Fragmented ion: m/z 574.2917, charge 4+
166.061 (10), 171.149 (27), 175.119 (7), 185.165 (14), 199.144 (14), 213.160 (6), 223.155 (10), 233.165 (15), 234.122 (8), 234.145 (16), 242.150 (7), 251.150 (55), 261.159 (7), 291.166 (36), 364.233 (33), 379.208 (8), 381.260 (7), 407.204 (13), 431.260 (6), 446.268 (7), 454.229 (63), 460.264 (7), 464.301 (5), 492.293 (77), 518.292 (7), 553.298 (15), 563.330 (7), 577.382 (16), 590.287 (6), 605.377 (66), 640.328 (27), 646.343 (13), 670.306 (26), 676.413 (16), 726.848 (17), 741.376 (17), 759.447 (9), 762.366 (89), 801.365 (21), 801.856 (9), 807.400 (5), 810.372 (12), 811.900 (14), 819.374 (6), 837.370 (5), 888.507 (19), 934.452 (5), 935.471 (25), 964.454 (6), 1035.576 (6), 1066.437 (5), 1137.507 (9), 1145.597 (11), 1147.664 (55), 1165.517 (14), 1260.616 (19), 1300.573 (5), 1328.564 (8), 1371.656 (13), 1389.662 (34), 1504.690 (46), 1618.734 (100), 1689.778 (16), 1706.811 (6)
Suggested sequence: IHLQLANDEDRFTTSVYGSK
Est. probability: 99%
PTMs: none | Elemental formula: C100H156N28O34 | Precursor mass error: +1.7 ppm | Bond coverage: 15 of 19 | Stretches of unproven order: I1-H2, R11-T13, S19-K20
Peak assignments:
ion	m/z
a2	223.155
y2	234.145
internal-LQ	242.150
b2	251.150
y3	291.166
b3	364.233
internal-HLQ	379.208
y4	454.229
a4	464.301
b4	492.293
y5	553.298
a5	577.382
b5	605.377
y6	640.328
b6	676.413
y7	741.376
y10	1145.597
y11	1260.616
y12-18	1371.656
y12	1389.662
y13	1504.690
y14	1618.734
y15	1689.778

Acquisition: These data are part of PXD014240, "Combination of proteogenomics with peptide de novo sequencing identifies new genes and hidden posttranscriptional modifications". Biological source: Sordaria macrospora. Conditions of this sample: strain: R19027 (wild type); genotype: wild type; genome: PRJNA391581; material: mycelium; time: 7 days; medium: BMM liquid medium; method: trypsin digestion, pH 8. Peptides were produced with trypsin as the protease.